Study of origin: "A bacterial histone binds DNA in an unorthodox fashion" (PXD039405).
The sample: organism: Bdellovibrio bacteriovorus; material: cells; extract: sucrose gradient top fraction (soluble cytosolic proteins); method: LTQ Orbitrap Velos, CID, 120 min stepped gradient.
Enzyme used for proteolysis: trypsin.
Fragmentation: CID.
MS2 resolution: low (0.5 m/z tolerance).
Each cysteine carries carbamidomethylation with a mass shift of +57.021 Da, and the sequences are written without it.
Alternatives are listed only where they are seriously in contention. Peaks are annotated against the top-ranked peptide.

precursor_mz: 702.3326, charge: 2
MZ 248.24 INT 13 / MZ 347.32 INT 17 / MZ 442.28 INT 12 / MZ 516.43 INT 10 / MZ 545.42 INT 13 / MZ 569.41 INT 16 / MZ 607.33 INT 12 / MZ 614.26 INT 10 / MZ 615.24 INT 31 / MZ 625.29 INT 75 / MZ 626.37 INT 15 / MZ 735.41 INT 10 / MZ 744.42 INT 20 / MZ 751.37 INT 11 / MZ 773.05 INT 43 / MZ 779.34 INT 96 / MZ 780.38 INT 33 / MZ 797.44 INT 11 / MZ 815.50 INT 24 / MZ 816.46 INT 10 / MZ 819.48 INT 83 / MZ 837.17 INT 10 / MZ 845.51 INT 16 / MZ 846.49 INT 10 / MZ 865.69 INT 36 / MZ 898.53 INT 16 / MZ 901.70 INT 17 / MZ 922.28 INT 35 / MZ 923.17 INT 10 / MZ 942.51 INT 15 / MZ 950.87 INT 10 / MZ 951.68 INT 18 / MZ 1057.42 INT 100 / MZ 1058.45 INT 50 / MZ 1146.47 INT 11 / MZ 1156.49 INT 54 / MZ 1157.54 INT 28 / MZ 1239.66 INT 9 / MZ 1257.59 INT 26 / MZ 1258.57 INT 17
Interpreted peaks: y2 248.24 | y3 347.32 | y5 625.29 | y7 797.44 | y9 1146.47 | b4 607.33 | b6 779.34 | b7 942.51 | b8 1057.42 | b9 1156.49 | b10 1257.59 | a6 751.37 | y5 M+1 626.37 | b6 M+1 780.38 | b8 M+1 1058.45 | b9 M+1 1157.54 | b10 M+1 1258.57
Peptide call: TRWYGDYDVTK
Assignment confidence: confident
Also possible: nothing close
Molecular formula: C64H90N16O20
Error: -0.8 ppm
Order taken from the database: T1-R2, W3-Y4, G5-D6